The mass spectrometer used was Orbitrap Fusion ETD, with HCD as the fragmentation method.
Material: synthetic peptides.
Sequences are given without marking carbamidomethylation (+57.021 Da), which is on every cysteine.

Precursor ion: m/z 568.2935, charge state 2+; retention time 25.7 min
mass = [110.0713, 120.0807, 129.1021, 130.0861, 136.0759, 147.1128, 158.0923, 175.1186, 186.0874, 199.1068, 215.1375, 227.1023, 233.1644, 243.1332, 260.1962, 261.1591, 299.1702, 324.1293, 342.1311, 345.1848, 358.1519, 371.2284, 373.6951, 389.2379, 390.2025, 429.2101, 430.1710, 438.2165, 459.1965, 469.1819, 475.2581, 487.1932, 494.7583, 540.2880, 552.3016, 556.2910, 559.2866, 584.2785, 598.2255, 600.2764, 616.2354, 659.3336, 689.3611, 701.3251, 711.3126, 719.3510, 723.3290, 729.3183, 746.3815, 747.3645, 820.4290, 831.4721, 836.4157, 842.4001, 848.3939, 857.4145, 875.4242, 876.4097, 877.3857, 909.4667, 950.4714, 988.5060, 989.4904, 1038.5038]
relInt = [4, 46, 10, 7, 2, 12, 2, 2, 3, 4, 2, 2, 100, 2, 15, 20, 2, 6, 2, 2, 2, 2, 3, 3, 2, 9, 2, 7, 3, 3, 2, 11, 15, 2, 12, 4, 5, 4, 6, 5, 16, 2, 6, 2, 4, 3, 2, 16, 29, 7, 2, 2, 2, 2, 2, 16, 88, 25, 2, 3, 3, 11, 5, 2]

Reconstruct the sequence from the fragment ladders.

For the precursor at m/z 568.2935 in charge state 2+, the neutral mass is 1134.572 Da.

y ladder (C-terminus first), start = water + proton (19.018):
y1 147.1128: +128.0950 = K
y2 260.1962: +113.0834 = L/I
y3 389.2379: +129.0417 = E
y4 552.3016: +163.0637 = Y
y5 689.3611: +137.0595 = H
y6 746.3815: +57.0204 = G
y7 875.4242: +129.0427 = E
y8 988.5060: +113.0818 = L/I
Delta (MH+ - last y): 147.07 = F

b series, read from the N-terminus, beginning at a proton (1.007):
b2 261.1591: +260.1518 = a gap that may be F + L/I (this step gives no order)
b3 390.2025: +129.0434 = E
b5 584.2785: +194.0760 = a gap that may be G + H (this step gives no order)

Spectrum assigned to FIEGHYELK (calc. 1134.571 Da). Caveat: nothing in these steps tells L from I.

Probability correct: 99%
Peak labels: 233.1644 -> a2, 875.4242 -> y7, 120.0807 -> F immonium, 746.3815 -> y6, 261.1591 -> b2, 857.4145 -> y7-H2O, 494.7583 -> y8²⁺, 260.1962 -> y2, 147.1128 -> y1, 552.3016 -> y4, 988.5060 -> y8, 487.1932 -> int(EGHY), 129.1021 -> y1-H2O, 429.2101 -> b4-H2O, 438.2165 -> y7²⁺, 130.0861 -> y1-NH3, 689.3611 -> y5, 324.1293 -> int(EGH), 559.2866 -> precursor-H2O²⁺, 556.2910 -> a5, 584.2785 -> b5, 110.0713 -> H immonium, 389.2379 -> y3, 373.6951 -> y6²⁺, 390.2025 -> b3, 243.1332 -> int(IE), 371.2284 -> y3-H2O, 136.0759 -> Y immonium, 345.1848 -> y5²⁺, 215.1375 -> int(IE-CO), 430.1710 -> int(HYE), 358.1519 -> int(GHY)